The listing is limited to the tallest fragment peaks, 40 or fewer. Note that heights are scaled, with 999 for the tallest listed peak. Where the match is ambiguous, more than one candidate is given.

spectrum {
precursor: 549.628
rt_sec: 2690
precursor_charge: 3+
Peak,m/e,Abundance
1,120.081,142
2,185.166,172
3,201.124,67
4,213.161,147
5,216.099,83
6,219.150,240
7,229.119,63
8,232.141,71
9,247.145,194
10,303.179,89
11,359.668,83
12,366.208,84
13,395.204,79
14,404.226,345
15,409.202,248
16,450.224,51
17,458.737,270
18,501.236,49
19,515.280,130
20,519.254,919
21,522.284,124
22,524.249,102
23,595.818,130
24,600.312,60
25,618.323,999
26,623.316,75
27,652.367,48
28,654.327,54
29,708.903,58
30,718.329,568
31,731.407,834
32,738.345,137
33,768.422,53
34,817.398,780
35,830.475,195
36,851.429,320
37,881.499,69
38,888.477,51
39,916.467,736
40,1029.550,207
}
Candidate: RNQGFDVVLVDTAGR (very strong)
Monoisotopic mass: 1645.8536 Da
Bond coverage: 8 of 14
Organism: Homo sapiens
Neutral mass: 1645.862 Da
Stretches of unproven order: R1-D6, G14-R15
Annotated peaks: 120.081: imm. F | 185.166: internal-VL-CO | 213.161: internal-VL | 232.141: y2+ | 303.179: y3+ | 359.668: b6++ | 366.208: y7++ | 404.226: y4+ | 409.202: b7++ | 450.224: b8-NH3++ | 458.737: b8++ | 515.280: b9++ | 519.254: y5+ | 600.312: y6-H2O+ | 618.323: y6+ | 718.329: b6+ | 731.407: y7+ | 817.398: b7+ | 830.475: y8+ | 888.477: a8+ | 916.467: b8+ | 1029.550: b9+

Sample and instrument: Sample: Homo sapiens. The experiment used HCD for fragmentation.